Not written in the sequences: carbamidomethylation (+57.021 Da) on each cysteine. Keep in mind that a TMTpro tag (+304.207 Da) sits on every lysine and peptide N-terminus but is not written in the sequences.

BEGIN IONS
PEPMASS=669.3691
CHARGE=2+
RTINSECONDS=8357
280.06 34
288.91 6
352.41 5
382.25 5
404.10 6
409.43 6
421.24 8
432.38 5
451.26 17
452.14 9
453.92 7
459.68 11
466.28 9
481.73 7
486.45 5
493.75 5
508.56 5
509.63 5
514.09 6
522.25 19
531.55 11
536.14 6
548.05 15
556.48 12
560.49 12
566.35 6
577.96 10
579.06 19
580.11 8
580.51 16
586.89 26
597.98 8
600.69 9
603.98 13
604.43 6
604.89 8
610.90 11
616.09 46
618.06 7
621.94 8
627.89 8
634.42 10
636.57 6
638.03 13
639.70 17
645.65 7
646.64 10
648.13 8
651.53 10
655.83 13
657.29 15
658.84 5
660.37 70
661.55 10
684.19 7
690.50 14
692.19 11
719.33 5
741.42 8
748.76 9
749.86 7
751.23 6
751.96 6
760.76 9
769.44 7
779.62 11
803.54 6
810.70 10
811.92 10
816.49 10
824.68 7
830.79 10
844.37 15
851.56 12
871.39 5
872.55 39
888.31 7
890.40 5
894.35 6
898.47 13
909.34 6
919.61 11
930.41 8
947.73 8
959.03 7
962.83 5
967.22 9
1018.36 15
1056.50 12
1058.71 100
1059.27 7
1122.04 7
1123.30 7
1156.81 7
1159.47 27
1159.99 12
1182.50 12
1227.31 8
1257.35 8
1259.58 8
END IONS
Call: ILDILGETC, probability 99%
Modifications: only the fixed ones; Elemental formula: C52[13C]7H101N11[15N]2O19S; Error: +0.3 ppm; Explained intensity: 29%; Bond coverage: 6 of 8; Specificity: one end was not made by the enzyme
Peak assignments:
| m/z | ion |
|---|---|
| 280.06 | y2 |
| 466.28 | y4 |
| 531.55 | b2 |
| 579.06 | y5 |
| 580.11 | y5 M+1 |
| 660.37 | precursor-H2O 2+ |
| 692.19 | y6 |
| 741.42 | b4-H2O |
| 872.55 | b5 |
| 1058.71 | b7 |
| 1159.47 | b8 |

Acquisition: The biological material was derived from Mus musculus. Sample details: material: retina; mixed conditions: nine mouse strains at 4, 12 and 18 months, both sexes, plus pooled carrier channel. Peptides were produced with trypsin as the protease. Instrument = Orbitrap Eclipse; fragmentation = CID. Low-resolution MS/MS; allow 0.5 m/z on fragment masses.